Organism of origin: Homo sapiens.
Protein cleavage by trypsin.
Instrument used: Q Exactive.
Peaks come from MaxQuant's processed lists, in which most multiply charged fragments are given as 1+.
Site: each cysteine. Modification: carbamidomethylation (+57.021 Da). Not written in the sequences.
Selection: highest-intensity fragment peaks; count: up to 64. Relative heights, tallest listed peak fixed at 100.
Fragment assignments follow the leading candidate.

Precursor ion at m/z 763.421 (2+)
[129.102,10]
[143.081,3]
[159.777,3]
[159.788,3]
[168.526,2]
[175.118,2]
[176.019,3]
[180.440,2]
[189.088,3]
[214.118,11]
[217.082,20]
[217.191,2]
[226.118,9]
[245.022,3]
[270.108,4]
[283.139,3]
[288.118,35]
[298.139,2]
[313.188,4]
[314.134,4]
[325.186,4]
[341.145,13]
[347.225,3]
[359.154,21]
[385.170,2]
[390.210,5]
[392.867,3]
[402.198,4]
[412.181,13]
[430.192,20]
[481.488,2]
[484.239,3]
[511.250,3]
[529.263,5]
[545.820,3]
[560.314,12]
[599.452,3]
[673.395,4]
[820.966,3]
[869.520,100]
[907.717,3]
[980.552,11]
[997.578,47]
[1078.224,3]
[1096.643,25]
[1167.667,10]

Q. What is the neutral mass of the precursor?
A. Multiplying (m/z − 1.00728) by 2 gives a neutral mass of 1524.827 Da.

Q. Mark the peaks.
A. y(1)+ +R (175.118); y(3)+ +SQ (390.210); y(5)+ +GI (560.314); y(6)+ +I (673.395); y(8)+ +PV (869.520); y(9)+ +Q (997.578); y(10)+ +V (1096.643); b(2)+ +SE (217.082); b(3)+ +A (288.118); b(4)+ +A (359.154); b(5)+ +A (430.192); b(6)+ +V (529.263); y(9)-NH3+ (980.552); b(3)-H2O+ (270.108); b(4)-H2O+ (341.145); b(5)-H2O+ (412.181); b(6)-H2O+ (511.250); a(2)+ (189.088); a(5)+ (402.198); AA internal (143.081); AAA internal (214.118); QP internal (226.118); AAAV internal (313.188); VQP internal (325.186)

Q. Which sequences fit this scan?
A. SEAAAVQPVIGISQR [0.99]

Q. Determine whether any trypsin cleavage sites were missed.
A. Count: 0.

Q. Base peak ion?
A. You are looking at y(8)+ at m/z 869.520, which corresponds to the last 8 residues (PVIGISQR), charge 1+.